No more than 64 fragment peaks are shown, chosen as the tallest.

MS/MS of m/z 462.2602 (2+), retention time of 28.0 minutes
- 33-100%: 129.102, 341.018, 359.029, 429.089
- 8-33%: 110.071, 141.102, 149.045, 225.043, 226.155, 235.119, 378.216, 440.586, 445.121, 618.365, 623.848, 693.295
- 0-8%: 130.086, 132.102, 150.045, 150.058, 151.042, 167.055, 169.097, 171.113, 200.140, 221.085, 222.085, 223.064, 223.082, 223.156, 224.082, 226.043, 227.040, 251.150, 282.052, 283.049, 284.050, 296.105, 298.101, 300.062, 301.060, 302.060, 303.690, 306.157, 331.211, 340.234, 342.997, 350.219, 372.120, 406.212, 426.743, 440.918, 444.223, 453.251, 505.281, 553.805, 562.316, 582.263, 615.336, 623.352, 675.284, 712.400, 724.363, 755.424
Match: APHLVKGAM
Match probability: 90%
Modifications: none
Formula: C41H70N12O10S
Precursor error: -0.0 ppm
Bonds covered: 6 of 8
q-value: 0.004
Organism: Homo sapiens
Residues whose order the peaks leave open: K6-A8
Interpreted peaks: 110.071: immonium H; 141.102: a2; 150.058: y1; 169.097: b2; 306.157: b3; 378.216: y7++; 406.212: y4; 426.743: y8++; 453.251: prec-H2O++; 505.281: y5; 618.365: y6; 755.424: y7

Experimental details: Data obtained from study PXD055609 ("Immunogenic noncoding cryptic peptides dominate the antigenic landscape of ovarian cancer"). This one is from Homo sapiens. The analysis was done without digesting the sample with a protease. Measured on Orbitrap Eclipse (HCD).